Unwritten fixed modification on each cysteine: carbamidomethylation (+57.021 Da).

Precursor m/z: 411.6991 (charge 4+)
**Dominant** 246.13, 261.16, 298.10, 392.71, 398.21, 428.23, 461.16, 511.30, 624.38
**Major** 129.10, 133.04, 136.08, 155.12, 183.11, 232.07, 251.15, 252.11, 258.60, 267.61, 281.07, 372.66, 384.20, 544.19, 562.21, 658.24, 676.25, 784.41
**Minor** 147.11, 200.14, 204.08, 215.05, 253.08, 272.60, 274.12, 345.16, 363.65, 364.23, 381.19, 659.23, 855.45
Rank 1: CHYTNIACLLHNK
Reliability: 0.99
PTMs: only the fixed ones
Chemical formula: C70H110N22O20S2
Precursor error: -2.1 ppm
Protein match: Lysosomal aspartic protease (LOC113500335, A0A7E5W890)
Protein's organism: Trichoplusia ni
Fragment annotation:
147.11: y1+
261.16: y2+
398.21: y3+
511.30: y4+
624.38: y5+
784.41: y6+
392.71: y6++
855.45: y7+
428.23: y7++
298.10: b2+
461.16: b3+
562.21: b4+
676.25: b5+
129.10: y1-H2O+
381.19: y3-NH3+
384.20: y6-NH3++
544.19: b4-H2O+
272.60: b4-H2O++
658.24: b5-H2O+
133.04: a1+
204.08: internal-AC-CO
232.07: internal-AC
246.13: internal-CL-CO
251.15: internal-LH
252.11: internal-HN
274.12: internal-CL
345.16: internal-IAC
364.23: internal-LLH
136.08: imm(Y)

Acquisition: Sample from Trichoplusia ni. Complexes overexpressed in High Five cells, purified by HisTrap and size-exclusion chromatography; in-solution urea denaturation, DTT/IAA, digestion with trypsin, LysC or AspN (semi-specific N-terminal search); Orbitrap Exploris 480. Conditions of this sample: strain: High Five cells; material: purified recombinant human UBR4/KCMF1/CALM1 complex with copurified insect proteins; extract: HisTrap affinity and size-exclusion purification. enzyme=trypsin. Recorded with HCD fragmentation (instrument: Orbitrap Exploris 480).